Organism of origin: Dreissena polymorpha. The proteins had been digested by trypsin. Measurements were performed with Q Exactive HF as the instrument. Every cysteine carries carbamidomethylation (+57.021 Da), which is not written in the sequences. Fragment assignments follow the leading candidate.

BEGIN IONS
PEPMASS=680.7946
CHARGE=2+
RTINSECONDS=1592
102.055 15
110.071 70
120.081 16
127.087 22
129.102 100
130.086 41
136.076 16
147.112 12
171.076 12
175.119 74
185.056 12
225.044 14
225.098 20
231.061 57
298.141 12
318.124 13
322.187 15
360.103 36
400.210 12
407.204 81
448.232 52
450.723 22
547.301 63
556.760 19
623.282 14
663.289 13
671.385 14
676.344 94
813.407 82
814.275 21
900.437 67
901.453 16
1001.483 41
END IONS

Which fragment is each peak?
175.119	y1 +R
448.232	y3 +LC
547.301	y4 +V
676.344	y5 +E
813.407	y6 +H
407.204	y6++
900.437	y7 +S
450.723	y7++
1001.483	y8 +T
623.282	y10++ +DE
231.061	b2 +DD
360.103	b3 +E
814.275	b7
318.124	y2-NH3
556.760	y9-H2O++
225.098	int SH
102.055	imm. E
110.071	imm. H

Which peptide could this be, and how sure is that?
DDETSHEVLCR (confident)

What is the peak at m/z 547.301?
m/z 547.301 corresponds to y4, i.e. the last 4 residues (VLCR), charge 1+.

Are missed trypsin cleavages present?
None present.

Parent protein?
ADF-H domain-containing protein (DPMN_051335, A0A9D4CIT1), residues 47 to 57.